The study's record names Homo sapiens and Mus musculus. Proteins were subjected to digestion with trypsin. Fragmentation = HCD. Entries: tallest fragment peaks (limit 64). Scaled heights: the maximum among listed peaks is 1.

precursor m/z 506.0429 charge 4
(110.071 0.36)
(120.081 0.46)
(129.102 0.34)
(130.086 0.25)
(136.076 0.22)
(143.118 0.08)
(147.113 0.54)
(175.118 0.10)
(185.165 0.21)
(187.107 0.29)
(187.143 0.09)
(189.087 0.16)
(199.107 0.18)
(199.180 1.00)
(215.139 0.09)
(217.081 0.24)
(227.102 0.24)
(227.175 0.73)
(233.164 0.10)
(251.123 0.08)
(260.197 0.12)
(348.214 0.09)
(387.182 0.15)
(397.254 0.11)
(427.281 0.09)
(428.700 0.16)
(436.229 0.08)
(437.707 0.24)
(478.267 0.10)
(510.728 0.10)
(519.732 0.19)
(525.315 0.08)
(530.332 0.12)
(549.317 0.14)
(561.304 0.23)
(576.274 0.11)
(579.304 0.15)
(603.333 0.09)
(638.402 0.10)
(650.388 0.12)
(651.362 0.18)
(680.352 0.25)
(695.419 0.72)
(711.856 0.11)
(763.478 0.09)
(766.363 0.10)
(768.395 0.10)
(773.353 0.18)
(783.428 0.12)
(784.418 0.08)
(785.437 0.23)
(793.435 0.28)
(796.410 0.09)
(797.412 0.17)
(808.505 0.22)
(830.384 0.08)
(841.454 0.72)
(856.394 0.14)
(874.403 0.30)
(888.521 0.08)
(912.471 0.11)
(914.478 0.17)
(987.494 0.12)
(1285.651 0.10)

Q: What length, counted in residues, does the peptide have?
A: Number of residues: 17.

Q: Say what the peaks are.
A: 147.113 y1, 260.197 y2, 397.254 y3, 525.315 y4, 638.402 y5, 695.419 y6, 348.214 y6(2+), 808.505 y7, 841.454 y14(2+), 561.304 y14(3+), 227.175 b2, 129.102 y1-18, 130.086 y1-17, 784.418 y13-17(2+), 199.180 a2, 187.143 int. TI-28, 199.107 int. PE-28, 215.139 int. TI, 227.102 int. PE, 436.229 int. GLQH, 773.353 int. PERFNE, 110.071 immonium H, 120.081 immonium F

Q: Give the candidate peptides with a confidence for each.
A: LLIPERFNETIGLQHIK
Assignment confidence: almost certain
Other possibilities: -

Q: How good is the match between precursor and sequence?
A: The m/z should be 506.0440 in theory, so the error is -2.2 ppm.

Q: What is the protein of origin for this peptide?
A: CDP-diacylglycerol--glycerol-3-phosphate 3-phosphatidyltransferase, mitochondrial (PGS1, Q32NB8, Homo sapiens), residues 206 to 222 (not unique: other genes encoding it, 1).

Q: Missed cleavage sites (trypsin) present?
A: The peptide has 1, after R6.